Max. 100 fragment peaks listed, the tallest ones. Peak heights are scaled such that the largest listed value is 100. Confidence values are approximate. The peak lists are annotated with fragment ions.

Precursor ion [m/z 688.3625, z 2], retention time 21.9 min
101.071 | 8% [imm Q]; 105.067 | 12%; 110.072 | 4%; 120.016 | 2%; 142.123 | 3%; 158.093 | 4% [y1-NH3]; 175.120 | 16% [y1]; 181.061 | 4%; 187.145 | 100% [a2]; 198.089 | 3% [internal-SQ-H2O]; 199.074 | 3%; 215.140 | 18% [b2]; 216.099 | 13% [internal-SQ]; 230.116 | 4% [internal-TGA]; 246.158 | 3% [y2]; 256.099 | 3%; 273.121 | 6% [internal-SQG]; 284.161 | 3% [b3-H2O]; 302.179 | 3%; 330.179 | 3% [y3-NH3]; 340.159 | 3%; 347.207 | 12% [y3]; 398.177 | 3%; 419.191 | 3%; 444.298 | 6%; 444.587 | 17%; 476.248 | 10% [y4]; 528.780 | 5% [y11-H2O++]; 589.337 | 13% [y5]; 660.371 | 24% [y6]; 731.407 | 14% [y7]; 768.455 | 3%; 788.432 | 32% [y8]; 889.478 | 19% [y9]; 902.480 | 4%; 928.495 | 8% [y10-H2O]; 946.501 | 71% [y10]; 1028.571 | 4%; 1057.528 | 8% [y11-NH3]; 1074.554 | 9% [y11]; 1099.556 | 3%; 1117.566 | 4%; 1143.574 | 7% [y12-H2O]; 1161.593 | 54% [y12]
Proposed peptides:
1. TISQGTGAAIETAR (firm)
Modified residues: none | Elemental formula: C56H98N18O22 | Precursor error: +0.1 ppm | Cleavages seen: 12 of 13 | Source protein: Putative ABC transporter anion-binding protein HVO_1888 (HVO_1888, D4GSY9) | Observed mass: 1374.710 Da | Residues the ladder does not order: T1-I2

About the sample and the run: Derived from Haloferax volcanii. The sample: material: cytoplasmic extract, nickel affinity eluate; extract: His6-tag co-affinity isolation, tryptic digest. Digestion: trypsin. Tandem mass spectra were obtained on LTQ Orbitrap Velos by means of HCD fragmentation.